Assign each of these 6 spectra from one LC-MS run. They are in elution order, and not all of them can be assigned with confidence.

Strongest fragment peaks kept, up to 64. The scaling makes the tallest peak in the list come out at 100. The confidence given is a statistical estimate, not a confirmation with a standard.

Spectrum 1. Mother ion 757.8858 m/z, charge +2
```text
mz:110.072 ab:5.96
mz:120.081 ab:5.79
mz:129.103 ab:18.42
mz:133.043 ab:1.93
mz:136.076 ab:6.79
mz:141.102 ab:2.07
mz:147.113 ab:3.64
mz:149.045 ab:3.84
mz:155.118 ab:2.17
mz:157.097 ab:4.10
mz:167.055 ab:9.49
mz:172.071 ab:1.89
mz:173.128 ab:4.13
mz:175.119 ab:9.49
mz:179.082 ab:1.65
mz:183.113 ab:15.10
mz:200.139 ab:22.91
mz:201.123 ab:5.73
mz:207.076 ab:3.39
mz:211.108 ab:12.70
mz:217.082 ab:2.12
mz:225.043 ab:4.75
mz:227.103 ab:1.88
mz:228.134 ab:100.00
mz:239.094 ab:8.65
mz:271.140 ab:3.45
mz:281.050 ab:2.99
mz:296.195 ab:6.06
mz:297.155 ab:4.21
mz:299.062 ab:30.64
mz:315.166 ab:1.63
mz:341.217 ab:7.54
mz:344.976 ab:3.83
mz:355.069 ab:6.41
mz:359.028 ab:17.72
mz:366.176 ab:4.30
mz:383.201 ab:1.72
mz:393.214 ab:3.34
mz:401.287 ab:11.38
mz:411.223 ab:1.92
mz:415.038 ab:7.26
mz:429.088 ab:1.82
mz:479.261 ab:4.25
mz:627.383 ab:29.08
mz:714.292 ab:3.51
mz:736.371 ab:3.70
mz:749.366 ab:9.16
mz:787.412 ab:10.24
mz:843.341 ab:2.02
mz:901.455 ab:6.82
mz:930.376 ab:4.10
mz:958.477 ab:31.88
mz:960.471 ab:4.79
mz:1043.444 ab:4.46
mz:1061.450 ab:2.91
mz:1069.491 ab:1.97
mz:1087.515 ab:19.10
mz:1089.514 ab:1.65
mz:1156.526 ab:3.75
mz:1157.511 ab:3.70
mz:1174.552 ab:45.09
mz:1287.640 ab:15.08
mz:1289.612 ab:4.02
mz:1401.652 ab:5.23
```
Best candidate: INISEGNC(+57.02)PERII - secure
Monoisotopic mass: 1513.7559 Da
Fragment annotation:
```text
mz:110.072 ab:5.96 (n/a)
mz:120.081 ab:5.79 (n/a)
mz:129.103 ab:18.42 (n/a)
mz:133.043 ab:1.93 (immonium C(cam))
mz:136.076 ab:6.79 (n/a)
mz:141.102 ab:2.07 (n/a)
mz:147.113 ab:3.64 (n/a)
mz:149.045 ab:3.84 (n/a)
mz:155.118 ab:2.17 (n/a)
mz:157.097 ab:4.10 (n/a)
mz:167.055 ab:9.49 (n/a)
mz:172.071 ab:1.89 (int. GN)
mz:173.128 ab:4.13 (int. IS-CO)
mz:175.119 ab:9.49 (n/a)
mz:179.082 ab:1.65 (n/a)
mz:183.113 ab:15.10 (int. IS-H2O)
mz:200.139 ab:22.91 (a_2)
mz:201.123 ab:5.73 (int. IS)
mz:207.076 ab:3.39 (n/a)
mz:211.108 ab:12.70 (b_2-NH3)
mz:217.082 ab:2.12 (int. SE)
mz:225.043 ab:4.75 (n/a)
mz:227.103 ab:1.88 (int. PE)
mz:228.134 ab:100.00 (b_2)
mz:239.094 ab:8.65 (n/a)
mz:271.140 ab:3.45 (n/a)
mz:281.050 ab:2.99 (n/a)
mz:296.195 ab:6.06 (n/a)
mz:297.155 ab:4.21 (int. NIS-H2O)
mz:299.062 ab:30.64 (n/a)
mz:315.166 ab:1.63 (int. NIS)
mz:341.217 ab:7.54 (b_3)
mz:344.976 ab:3.83 (n/a)
mz:355.069 ab:6.41 (n/a)
mz:359.028 ab:17.72 (n/a)
mz:366.176 ab:4.30 (n/a)
mz:383.201 ab:1.72 (int. PER)
mz:393.214 ab:3.34 (n/a)
mz:401.287 ab:11.38 (y_3)
mz:411.223 ab:1.92 (b_4-NH3)
mz:415.038 ab:7.26 (n/a)
mz:429.088 ab:1.82 (n/a)
mz:479.261 ab:4.25 (n/a)
mz:627.383 ab:29.08 (y_5)
mz:714.292 ab:3.51 (n/a)
mz:736.371 ab:3.70 (n/a)
mz:749.366 ab:9.16 (parent-NH3^2)
mz:787.412 ab:10.24 (y_6)
mz:843.341 ab:2.02 (n/a)
mz:901.455 ab:6.82 (y_7)
mz:930.376 ab:4.10 (n/a)
mz:958.477 ab:31.88 (y_8)
mz:960.471 ab:4.79 (n/a)
mz:1043.444 ab:4.46 (n/a)
mz:1061.450 ab:2.91 (n/a)
mz:1069.491 ab:1.97 (n/a)
mz:1087.515 ab:19.10 (y_9)
mz:1089.514 ab:1.65 (n/a)
mz:1156.526 ab:3.75 (n/a)
mz:1157.511 ab:3.70 (n/a)
mz:1174.552 ab:45.09 (y_10)
mz:1287.640 ab:15.08 (y_11)
mz:1289.612 ab:4.02 (n/a)
mz:1401.652 ab:5.23 (n/a)
```

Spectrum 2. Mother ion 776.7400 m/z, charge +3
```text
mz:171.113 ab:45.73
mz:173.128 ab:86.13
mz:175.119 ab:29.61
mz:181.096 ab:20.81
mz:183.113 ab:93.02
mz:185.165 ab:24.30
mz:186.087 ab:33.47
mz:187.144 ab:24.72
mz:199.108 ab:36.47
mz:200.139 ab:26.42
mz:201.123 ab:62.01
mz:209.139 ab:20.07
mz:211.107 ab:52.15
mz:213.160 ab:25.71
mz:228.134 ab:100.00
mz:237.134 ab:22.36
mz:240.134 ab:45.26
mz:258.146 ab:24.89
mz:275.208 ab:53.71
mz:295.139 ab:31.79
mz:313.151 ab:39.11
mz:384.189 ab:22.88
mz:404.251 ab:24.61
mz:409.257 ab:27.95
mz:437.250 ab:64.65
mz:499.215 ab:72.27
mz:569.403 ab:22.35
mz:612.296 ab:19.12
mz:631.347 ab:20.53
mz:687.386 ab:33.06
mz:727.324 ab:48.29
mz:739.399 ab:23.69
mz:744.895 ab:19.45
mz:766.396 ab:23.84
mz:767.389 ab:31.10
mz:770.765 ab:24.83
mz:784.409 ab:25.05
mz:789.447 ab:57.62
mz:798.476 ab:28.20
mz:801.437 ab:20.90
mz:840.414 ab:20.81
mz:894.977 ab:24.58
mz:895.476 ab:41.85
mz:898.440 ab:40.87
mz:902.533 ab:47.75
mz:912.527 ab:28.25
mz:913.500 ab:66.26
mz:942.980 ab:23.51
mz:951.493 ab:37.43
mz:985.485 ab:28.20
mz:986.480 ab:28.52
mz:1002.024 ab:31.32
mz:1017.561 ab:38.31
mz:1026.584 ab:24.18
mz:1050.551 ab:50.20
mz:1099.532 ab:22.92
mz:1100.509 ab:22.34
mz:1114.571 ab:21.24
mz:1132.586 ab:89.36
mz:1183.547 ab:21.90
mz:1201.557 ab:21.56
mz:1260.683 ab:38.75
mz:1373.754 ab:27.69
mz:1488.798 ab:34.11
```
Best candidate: INPTNADIDLKDDLGNTLEKK picked at isotope +1 - favoured / IN(+0.98)PTNADIDLKDDLGNTLEKK - outside chance
Either deamidation, or the instrument picked a heavier isotope.
Fragment annotation (top candidate):
```text
mz:171.113 ab:45.73 (n/a)
mz:173.128 ab:86.13 (n/a)
mz:175.119 ab:29.61 (n/a)
mz:181.096 ab:20.81 (n/a)
mz:183.113 ab:93.02 (n/a)
mz:185.165 ab:24.30 (n/a)
mz:186.087 ab:33.47 (n/a)
mz:187.144 ab:24.72 (n/a)
mz:199.108 ab:36.47 (n/a)
mz:200.139 ab:26.42 (a_2)
mz:201.123 ab:62.01 (n/a)
mz:209.139 ab:20.07 (n/a)
mz:211.107 ab:52.15 (b_2-NH3)
mz:213.160 ab:25.71 (n/a)
mz:228.134 ab:100.00 (b_2)
mz:237.134 ab:22.36 (n/a)
mz:240.134 ab:45.26 (n/a)
mz:258.146 ab:24.89 (n/a)
mz:275.208 ab:53.71 (y_2)
mz:295.139 ab:31.79 (int. NPT-H2O)
mz:313.151 ab:39.11 (int. NPT)
mz:384.189 ab:22.88 (int. PTNA)
mz:404.251 ab:24.61 (y_3)
mz:409.257 ab:27.95 (n/a)
mz:437.250 ab:64.65 (n/a)
mz:499.215 ab:72.27 (int. PTNAD)
mz:569.403 ab:22.35 (n/a)
mz:612.296 ab:19.12 (int. PTNADI)
mz:631.347 ab:20.53 (n/a)
mz:687.386 ab:33.06 (y_12^2)
mz:727.324 ab:48.29 (n/a)
mz:739.399 ab:23.69 (n/a)
mz:744.895 ab:19.45 (y_13^2)
mz:766.396 ab:23.84 (n/a)
mz:767.389 ab:31.10 (n/a)
mz:770.765 ab:24.83 (n/a)
mz:784.409 ab:25.05 (n/a)
mz:789.447 ab:57.62 (y_7)
mz:798.476 ab:28.20 (n/a)
mz:801.437 ab:20.90 (y_14^2)
mz:840.414 ab:20.81 (n/a)
mz:894.977 ab:24.58 (n/a)
mz:895.476 ab:41.85 (n/a)
mz:898.440 ab:40.87 (n/a)
mz:902.533 ab:47.75 (y_8)
mz:912.527 ab:28.25 (n/a)
mz:913.500 ab:66.26 (n/a)
mz:942.980 ab:23.51 (y_17-NH3^2)
mz:951.493 ab:37.43 (y_17^2)
mz:985.485 ab:28.20 (n/a)
mz:986.480 ab:28.52 (n/a)
mz:1002.024 ab:31.32 (y_18^2)
mz:1017.561 ab:38.31 (y_9)
mz:1026.584 ab:24.18 (n/a)
mz:1050.551 ab:50.20 (y_19^2)
mz:1099.532 ab:22.92 (n/a)
mz:1100.509 ab:22.34 (n/a)
mz:1114.571 ab:21.24 (y_10-H2O)
mz:1132.586 ab:89.36 (y_10)
mz:1183.547 ab:21.90 (n/a)
mz:1201.557 ab:21.56 (n/a)
mz:1260.683 ab:38.75 (y_11)
mz:1373.754 ab:27.69 (y_12)
mz:1488.798 ab:34.11 (y_13)
```

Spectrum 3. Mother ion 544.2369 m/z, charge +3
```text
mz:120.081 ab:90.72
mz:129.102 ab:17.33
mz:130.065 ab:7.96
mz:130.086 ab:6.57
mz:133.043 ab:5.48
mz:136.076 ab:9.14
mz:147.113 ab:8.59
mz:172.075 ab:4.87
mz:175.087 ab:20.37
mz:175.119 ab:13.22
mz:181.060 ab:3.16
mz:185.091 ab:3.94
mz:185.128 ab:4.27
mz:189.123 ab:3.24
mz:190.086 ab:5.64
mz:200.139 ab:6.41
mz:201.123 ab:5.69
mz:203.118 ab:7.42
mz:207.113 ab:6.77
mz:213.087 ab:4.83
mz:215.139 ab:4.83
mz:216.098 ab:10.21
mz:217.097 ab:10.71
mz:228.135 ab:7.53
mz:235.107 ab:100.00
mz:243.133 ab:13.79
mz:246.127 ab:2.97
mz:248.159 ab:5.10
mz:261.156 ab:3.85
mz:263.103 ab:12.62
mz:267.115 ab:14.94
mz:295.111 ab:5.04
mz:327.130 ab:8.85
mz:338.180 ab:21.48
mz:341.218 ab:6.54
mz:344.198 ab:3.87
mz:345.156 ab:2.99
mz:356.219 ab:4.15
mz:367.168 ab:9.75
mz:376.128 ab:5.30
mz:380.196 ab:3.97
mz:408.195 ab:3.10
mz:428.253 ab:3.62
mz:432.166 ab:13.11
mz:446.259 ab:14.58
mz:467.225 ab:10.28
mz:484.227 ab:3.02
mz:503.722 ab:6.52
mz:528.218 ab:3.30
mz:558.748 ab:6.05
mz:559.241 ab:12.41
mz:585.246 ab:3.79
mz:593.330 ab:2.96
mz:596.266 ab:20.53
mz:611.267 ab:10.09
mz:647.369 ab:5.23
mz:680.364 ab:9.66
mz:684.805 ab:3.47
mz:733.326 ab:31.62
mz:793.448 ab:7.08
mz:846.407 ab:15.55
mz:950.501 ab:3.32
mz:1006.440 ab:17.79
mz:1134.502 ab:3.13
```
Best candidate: DFFSQC(+57.02)LHEEYR - secure
Monoisotopic mass: 1629.6882 Da
Fragment annotation:
```text
mz:120.081 ab:90.72 (immonium F)
mz:129.102 ab:17.33 (n/a)
mz:130.065 ab:7.96 (n/a)
mz:130.086 ab:6.57 (n/a)
mz:133.043 ab:5.48 (immonium C(cam))
mz:136.076 ab:9.14 (immonium Y)
mz:147.113 ab:8.59 (n/a)
mz:172.075 ab:4.87 (n/a)
mz:175.087 ab:20.37 (n/a)
mz:175.119 ab:13.22 (y_1)
mz:181.060 ab:3.16 (n/a)
mz:185.091 ab:3.94 (n/a)
mz:185.128 ab:4.27 (n/a)
mz:189.123 ab:3.24 (n/a)
mz:190.086 ab:5.64 (n/a)
mz:200.139 ab:6.41 (n/a)
mz:201.123 ab:5.69 (n/a)
mz:203.118 ab:7.42 (n/a)
mz:207.113 ab:6.77 (n/a)
mz:213.087 ab:4.83 (n/a)
mz:215.139 ab:4.83 (n/a)
mz:216.098 ab:10.21 (int. SQ)
mz:217.097 ab:10.71 (n/a)
mz:228.135 ab:7.53 (n/a)
mz:235.107 ab:100.00 (a_2)
mz:243.133 ab:13.79 (n/a)
mz:246.127 ab:2.97 (n/a)
mz:248.159 ab:5.10 (n/a)
mz:261.156 ab:3.85 (n/a)
mz:263.103 ab:12.62 (b_2)
mz:267.115 ab:14.94 (n/a)
mz:295.111 ab:5.04 (n/a)
mz:327.130 ab:8.85 (n/a)
mz:338.180 ab:21.48 (y_2)
mz:341.218 ab:6.54 (n/a)
mz:344.198 ab:3.87 (n/a)
mz:345.156 ab:2.99 (n/a)
mz:356.219 ab:4.15 (n/a)
mz:367.168 ab:9.75 (y_5^2)
mz:376.128 ab:5.30 (int. SQC(+57.02))
mz:380.196 ab:3.97 (int. LHE)
mz:408.195 ab:3.10 (n/a)
mz:428.253 ab:3.62 (n/a)
mz:432.166 ab:13.11 (n/a)
mz:446.259 ab:14.58 (n/a)
mz:467.225 ab:10.28 (y_3)
mz:484.227 ab:3.02 (n/a)
mz:503.722 ab:6.52 (y_7^2)
mz:528.218 ab:3.30 (n/a)
mz:558.748 ab:6.05 (y_8-H2O^2)
mz:559.241 ab:12.41 (y_8-NH3^2)
mz:585.246 ab:3.79 (n/a)
mz:593.330 ab:2.96 (n/a)
mz:596.266 ab:20.53 (y_4)
mz:611.267 ab:10.09 (y_9^2)
mz:647.369 ab:5.23 (n/a)
mz:680.364 ab:9.66 (n/a)
mz:684.805 ab:3.47 (y_10^2)
mz:733.326 ab:31.62 (y_5)
mz:793.448 ab:7.08 (n/a)
mz:846.407 ab:15.55 (y_6)
mz:950.501 ab:3.32 (n/a)
mz:1006.440 ab:17.79 (y_7)
mz:1134.502 ab:3.13 (y_8)
```

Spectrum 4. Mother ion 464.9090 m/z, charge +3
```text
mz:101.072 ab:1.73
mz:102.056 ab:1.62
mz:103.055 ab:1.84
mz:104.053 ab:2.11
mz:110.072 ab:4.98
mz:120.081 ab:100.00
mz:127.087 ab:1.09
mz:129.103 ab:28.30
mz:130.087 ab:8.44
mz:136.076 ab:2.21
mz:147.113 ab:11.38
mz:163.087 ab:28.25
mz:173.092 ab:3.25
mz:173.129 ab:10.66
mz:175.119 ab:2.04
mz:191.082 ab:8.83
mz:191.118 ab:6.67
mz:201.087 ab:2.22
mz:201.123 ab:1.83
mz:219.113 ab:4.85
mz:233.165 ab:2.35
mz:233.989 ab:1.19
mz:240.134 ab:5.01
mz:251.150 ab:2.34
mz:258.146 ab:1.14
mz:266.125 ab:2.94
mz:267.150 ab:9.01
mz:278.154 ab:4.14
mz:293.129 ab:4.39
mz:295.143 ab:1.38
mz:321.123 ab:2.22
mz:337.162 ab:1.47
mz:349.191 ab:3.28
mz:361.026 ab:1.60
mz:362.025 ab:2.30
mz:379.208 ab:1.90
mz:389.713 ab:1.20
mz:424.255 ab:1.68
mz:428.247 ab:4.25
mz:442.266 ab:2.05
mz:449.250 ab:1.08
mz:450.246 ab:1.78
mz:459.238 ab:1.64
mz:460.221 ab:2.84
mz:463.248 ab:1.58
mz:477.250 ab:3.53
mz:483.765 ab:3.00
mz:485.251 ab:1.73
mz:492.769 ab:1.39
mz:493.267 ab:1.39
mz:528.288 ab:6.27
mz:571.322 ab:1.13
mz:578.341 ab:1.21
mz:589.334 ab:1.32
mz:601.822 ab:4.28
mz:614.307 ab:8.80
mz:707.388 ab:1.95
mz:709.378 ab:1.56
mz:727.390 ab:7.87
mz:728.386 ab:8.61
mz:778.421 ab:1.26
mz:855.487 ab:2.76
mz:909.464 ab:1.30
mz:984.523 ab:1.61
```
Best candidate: (+43.01)-FFAEKLHQAMK - secure
Monoisotopic mass: 1391.7020 Da
Fragment annotation:
```text
mz:101.072 ab:1.73 (immonium Q)
mz:102.056 ab:1.62 (immonium E)
mz:103.055 ab:1.84 (n/a)
mz:104.053 ab:2.11 (immonium M)
mz:110.072 ab:4.98 (immonium H)
mz:120.081 ab:100.00 (immonium F)
mz:127.087 ab:1.09 (n/a)
mz:129.103 ab:28.30 (y_1-H2O)
mz:130.087 ab:8.44 (y_1-NH3)
mz:136.076 ab:2.21 (n/a)
mz:147.113 ab:11.38 (y_1)
mz:163.087 ab:28.25 (a_1)
mz:173.092 ab:3.25 (int. AE-CO)
mz:173.129 ab:10.66 (n/a)
mz:175.119 ab:2.04 (n/a)
mz:191.082 ab:8.83 (b_1)
mz:191.118 ab:6.67 (int. FA-CO)
mz:201.087 ab:2.22 (int. AE)
mz:201.123 ab:1.83 (n/a)
mz:219.113 ab:4.85 (int. FA)
mz:233.165 ab:2.35 (n/a)
mz:233.989 ab:1.19 (n/a)
mz:240.134 ab:5.01 (int. EK-H2O)
mz:251.150 ab:2.34 (int. LH)
mz:258.146 ab:1.14 (int. EK)
mz:266.125 ab:2.94 (int. HQ)
mz:267.150 ab:9.01 (n/a)
mz:278.154 ab:4.14 (y_2)
mz:293.129 ab:4.39 (n/a)
mz:295.143 ab:1.38 (n/a)
mz:321.123 ab:2.22 (n/a)
mz:337.162 ab:1.47 (int. HQA)
mz:349.191 ab:3.28 (y_3)
mz:361.026 ab:1.60 (n/a)
mz:362.025 ab:2.30 (n/a)
mz:379.208 ab:1.90 (int. LHQ)
mz:389.713 ab:1.20 (n/a)
mz:424.255 ab:1.68 (n/a)
mz:428.247 ab:4.25 (y_7^2)
mz:442.266 ab:2.05 (int. AEKL)
mz:449.250 ab:1.08 (n/a)
mz:450.246 ab:1.78 (int. LHQA)
mz:459.238 ab:1.64 (parent-NH3^3)
mz:460.221 ab:2.84 (y_4-NH3)
mz:463.248 ab:1.58 (n/a)
mz:477.250 ab:3.53 (y_4)
mz:483.765 ab:3.00 (y_8-H2O^2)
mz:485.251 ab:1.73 (n/a)
mz:492.769 ab:1.39 (y_8^2)
mz:493.267 ab:1.39 (y_8^2 M+1)
mz:528.288 ab:6.27 (y_9^2)
mz:571.322 ab:1.13 (n/a)
mz:578.341 ab:1.21 (n/a)
mz:589.334 ab:1.32 (n/a)
mz:601.822 ab:4.28 (y_10^2)
mz:614.307 ab:8.80 (y_5)
mz:707.388 ab:1.95 (n/a)
mz:709.378 ab:1.56 (n/a)
mz:727.390 ab:7.87 (y_6)
mz:728.386 ab:8.61 (n/a)
mz:778.421 ab:1.26 (n/a)
mz:855.487 ab:2.76 (y_7)
mz:909.464 ab:1.30 (n/a)
mz:984.523 ab:1.61 (y_8)
```

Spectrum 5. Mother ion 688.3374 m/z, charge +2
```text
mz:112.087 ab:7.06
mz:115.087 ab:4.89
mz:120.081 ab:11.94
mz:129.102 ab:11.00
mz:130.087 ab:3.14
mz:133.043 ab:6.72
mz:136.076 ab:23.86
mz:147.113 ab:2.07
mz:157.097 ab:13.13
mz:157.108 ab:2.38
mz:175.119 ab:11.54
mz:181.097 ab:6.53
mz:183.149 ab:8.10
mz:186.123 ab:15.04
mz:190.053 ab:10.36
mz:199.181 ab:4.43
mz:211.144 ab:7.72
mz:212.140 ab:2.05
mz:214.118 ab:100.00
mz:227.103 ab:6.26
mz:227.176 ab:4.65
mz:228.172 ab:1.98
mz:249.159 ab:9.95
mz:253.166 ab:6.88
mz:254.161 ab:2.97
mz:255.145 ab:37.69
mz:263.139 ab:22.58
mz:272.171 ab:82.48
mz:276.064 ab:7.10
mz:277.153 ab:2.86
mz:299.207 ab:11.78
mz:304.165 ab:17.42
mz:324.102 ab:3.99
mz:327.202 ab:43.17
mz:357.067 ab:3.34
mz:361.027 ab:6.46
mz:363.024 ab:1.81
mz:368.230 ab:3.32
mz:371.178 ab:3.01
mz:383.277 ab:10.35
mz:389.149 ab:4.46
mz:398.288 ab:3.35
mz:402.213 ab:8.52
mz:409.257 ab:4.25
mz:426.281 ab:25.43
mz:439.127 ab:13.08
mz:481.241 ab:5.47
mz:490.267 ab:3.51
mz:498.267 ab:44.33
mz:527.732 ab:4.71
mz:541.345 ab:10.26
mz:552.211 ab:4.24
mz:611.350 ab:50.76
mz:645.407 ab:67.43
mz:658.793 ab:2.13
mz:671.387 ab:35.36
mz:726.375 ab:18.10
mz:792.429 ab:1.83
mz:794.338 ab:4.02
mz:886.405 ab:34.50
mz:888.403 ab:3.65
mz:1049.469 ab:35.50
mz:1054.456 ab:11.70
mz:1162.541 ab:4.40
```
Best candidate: (+43.01)-GLLYC(+57.02)DLPEPR - secure
Monoisotopic mass: 1374.6602 Da
Fragment annotation:
```text
mz:112.087 ab:7.06 (immonium R-NH3)
mz:115.087 ab:4.89 (n/a)
mz:120.081 ab:11.94 (n/a)
mz:129.102 ab:11.00 (n/a)
mz:130.087 ab:3.14 (n/a)
mz:133.043 ab:6.72 (immonium C(cam))
mz:136.076 ab:23.86 (immonium Y)
mz:147.113 ab:2.07 (n/a)
mz:157.097 ab:13.13 (n/a)
mz:157.108 ab:2.38 (y_1-H2O)
mz:175.119 ab:11.54 (y_1)
mz:181.097 ab:6.53 (n/a)
mz:183.149 ab:8.10 (int. LP-CO)
mz:186.123 ab:15.04 (a_2)
mz:190.053 ab:10.36 (n/a)
mz:199.181 ab:4.43 (int. LL-CO)
mz:211.144 ab:7.72 (int. LP)
mz:212.140 ab:2.05 (n/a)
mz:214.118 ab:100.00 (b_2)
mz:227.103 ab:6.26 (int. PE)
mz:227.176 ab:4.65 (int. LL)
mz:228.172 ab:1.98 (n/a)
mz:249.159 ab:9.95 (int. LY-CO)
mz:253.166 ab:6.88 (n/a)
mz:254.161 ab:2.97 (y_2-H2O)
mz:255.145 ab:37.69 (y_2-NH3)
mz:263.139 ab:22.58 (n/a)
mz:272.171 ab:82.48 (y_2)
mz:276.064 ab:7.10 (int. C(+57.02)D)
mz:277.153 ab:2.86 (int. LY)
mz:299.207 ab:11.78 (a_3)
mz:304.165 ab:17.42 (n/a)
mz:324.102 ab:3.99 (int. YC(+57.02))
mz:327.202 ab:43.17 (b_3)
mz:357.067 ab:3.34 (n/a)
mz:361.027 ab:6.46 (n/a)
mz:363.024 ab:1.81 (n/a)
mz:368.230 ab:3.32 (n/a)
mz:371.178 ab:3.01 (n/a)
mz:383.277 ab:10.35 (n/a)
mz:389.149 ab:4.46 (int. C(+57.02)DL)
mz:398.288 ab:3.35 (n/a)
mz:402.213 ab:8.52 (n/a)
mz:409.257 ab:4.25 (n/a)
mz:426.281 ab:25.43 (n/a)
mz:439.127 ab:13.08 (int. YC(+57.02)D)
mz:481.241 ab:5.47 (y_4-NH3)
mz:490.267 ab:3.51 (b_4)
mz:498.267 ab:44.33 (y_4)
mz:527.732 ab:4.71 (n/a)
mz:541.345 ab:10.26 (n/a)
mz:552.211 ab:4.24 (int. LYC(+57.02)D)
mz:611.350 ab:50.76 (y_5)
mz:645.407 ab:67.43 (n/a)
mz:658.793 ab:2.13 (n/a)
mz:671.387 ab:35.36 (n/a)
mz:726.375 ab:18.10 (y_6)
mz:792.429 ab:1.83 (n/a)
mz:794.338 ab:4.02 (n/a)
mz:886.405 ab:34.50 (y_7)
mz:888.403 ab:3.65 (n/a)
mz:1049.469 ab:35.50 (y_8)
mz:1054.456 ab:11.70 (n/a)
mz:1162.541 ab:4.40 (n/a)
```

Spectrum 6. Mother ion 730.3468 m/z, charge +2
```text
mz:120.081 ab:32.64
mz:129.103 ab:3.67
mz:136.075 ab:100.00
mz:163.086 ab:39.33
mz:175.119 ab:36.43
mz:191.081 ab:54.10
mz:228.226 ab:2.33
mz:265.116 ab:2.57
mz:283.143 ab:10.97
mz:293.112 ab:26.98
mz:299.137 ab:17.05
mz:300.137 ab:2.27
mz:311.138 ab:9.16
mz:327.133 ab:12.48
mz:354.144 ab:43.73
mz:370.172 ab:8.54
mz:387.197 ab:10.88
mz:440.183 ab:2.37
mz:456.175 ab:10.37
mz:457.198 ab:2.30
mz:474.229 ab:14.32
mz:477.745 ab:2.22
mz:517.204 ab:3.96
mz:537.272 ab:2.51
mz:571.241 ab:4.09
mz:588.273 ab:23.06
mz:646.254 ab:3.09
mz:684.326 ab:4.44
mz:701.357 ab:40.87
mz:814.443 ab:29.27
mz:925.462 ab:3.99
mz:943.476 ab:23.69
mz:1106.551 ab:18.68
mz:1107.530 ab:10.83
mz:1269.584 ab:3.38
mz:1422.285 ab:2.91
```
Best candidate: (+43.01)-FYYEILNSPDR - secure
Monoisotopic mass: 1458.6779 Da
Fragment annotation:
```text
mz:120.081 ab:32.64 (immonium F)
mz:129.103 ab:3.67 (n/a)
mz:136.075 ab:100.00 (immonium Y)
mz:163.086 ab:39.33 (a_1)
mz:175.119 ab:36.43 (y_1)
mz:191.081 ab:54.10 (b_1)
mz:228.226 ab:2.33 (n/a)
mz:265.116 ab:2.57 (int. YE-CO)
mz:283.143 ab:10.97 (n/a)
mz:293.112 ab:26.98 (int. YE)
mz:299.137 ab:17.05 (int. YY-CO)
mz:300.137 ab:2.27 (n/a)
mz:311.138 ab:9.16 (n/a)
mz:327.133 ab:12.48 (int. YY)
mz:354.144 ab:43.73 (b_2)
mz:370.172 ab:8.54 (y_3-NH3)
mz:387.197 ab:10.88 (y_3)
mz:440.183 ab:2.37 (n/a)
mz:456.175 ab:10.37 (int. YYE)
mz:457.198 ab:2.30 (y_4-NH3)
mz:474.229 ab:14.32 (y_4)
mz:477.745 ab:2.22 (n/a)
mz:517.204 ab:3.96 (b_3)
mz:537.272 ab:2.51 (n/a)
mz:571.241 ab:4.09 (y_5-NH3)
mz:588.273 ab:23.06 (y_5)
mz:646.254 ab:3.09 (b_4)
mz:684.326 ab:4.44 (y_6-NH3)
mz:701.357 ab:40.87 (y_6)
mz:814.443 ab:29.27 (y_7)
mz:925.462 ab:3.99 (y_8-H2O)
mz:943.476 ab:23.69 (y_8)
mz:1106.551 ab:18.68 (y_9)
mz:1107.530 ab:10.83 (n/a)
mz:1269.584 ab:3.38 (n/a)
mz:1422.285 ab:2.91 (n/a)
```

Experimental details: Species: Homo sapiens. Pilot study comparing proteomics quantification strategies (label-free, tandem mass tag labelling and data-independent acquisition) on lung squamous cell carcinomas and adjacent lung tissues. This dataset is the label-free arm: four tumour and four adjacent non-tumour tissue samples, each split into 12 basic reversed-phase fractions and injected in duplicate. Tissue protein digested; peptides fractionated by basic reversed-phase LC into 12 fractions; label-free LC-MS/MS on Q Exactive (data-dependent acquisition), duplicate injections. Experimental condition: material: lung tissue; clinical group: lung squamous cell carcinoma tumor; method: label-free LC-MS/MS, Q Exactive, basic reversed-phase fractionation; fraction: bRPLC fraction 12. Fragmentation used: HCD.